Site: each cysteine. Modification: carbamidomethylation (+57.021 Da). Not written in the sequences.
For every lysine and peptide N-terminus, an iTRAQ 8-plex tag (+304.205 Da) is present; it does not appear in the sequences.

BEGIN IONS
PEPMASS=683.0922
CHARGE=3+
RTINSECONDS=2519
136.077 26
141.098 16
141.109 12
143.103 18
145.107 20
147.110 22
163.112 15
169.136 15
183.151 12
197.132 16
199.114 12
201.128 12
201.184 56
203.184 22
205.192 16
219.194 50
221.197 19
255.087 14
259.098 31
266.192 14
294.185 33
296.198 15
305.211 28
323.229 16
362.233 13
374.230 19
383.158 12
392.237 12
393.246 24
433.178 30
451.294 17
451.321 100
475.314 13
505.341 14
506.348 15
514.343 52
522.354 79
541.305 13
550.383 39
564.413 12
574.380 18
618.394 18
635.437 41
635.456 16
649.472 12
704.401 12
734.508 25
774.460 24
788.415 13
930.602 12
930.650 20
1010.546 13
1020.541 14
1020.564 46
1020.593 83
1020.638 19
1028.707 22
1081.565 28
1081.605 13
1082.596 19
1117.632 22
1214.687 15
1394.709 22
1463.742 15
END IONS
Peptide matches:
#1 SILSSLDPPVVLAK (prob. 0.99)
Molecular formula: C80[13C]14H163N21[15N]2O26
Monoisotopic mass: 2046.2550 Da
Bond coverage: 8 of 13
Taxon: Arachis hypogaea
Precursor neutral mass: 2046.255 Da
Peptide ends: one end was not made by the enzyme
Residues the ladder does not order: I2-D7
Peaks accounted for:
ion	m/z
y1	451.321
b7	1020.593
y2	522.354
y7^2	514.343
y3	635.437
cleaved tag	305.211
y4	734.508
int PPVV	393.246
b5-H2O	774.460
b8	1117.632
int PVV	296.198
b9	1214.687
b1	392.237

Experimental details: Sample from Arachis hypogaea. Conditions of this sample: run type: fraction series; material: shell; extract: high-pH reversed-phase peptide fraction; itraq channels: mixed treatment conditions. The digest was prepared with trypsin. Mass spectrometer: TripleTOF 5600.